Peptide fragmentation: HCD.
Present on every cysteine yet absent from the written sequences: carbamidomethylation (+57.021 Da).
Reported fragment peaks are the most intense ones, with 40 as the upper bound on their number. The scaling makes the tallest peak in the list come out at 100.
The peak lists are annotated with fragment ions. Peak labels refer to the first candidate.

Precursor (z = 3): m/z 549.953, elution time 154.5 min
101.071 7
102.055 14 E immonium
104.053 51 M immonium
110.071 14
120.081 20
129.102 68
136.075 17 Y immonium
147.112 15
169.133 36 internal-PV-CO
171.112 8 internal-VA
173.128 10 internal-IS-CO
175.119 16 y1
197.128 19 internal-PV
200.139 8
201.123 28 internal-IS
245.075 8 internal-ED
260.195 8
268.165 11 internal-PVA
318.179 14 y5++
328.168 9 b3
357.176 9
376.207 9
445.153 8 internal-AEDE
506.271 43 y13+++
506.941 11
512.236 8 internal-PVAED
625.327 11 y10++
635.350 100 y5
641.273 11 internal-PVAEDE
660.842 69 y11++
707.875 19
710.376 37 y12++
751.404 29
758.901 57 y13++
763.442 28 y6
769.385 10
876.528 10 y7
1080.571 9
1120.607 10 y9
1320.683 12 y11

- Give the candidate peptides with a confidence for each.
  {"MPVAEDEIKPYISR": "99%"}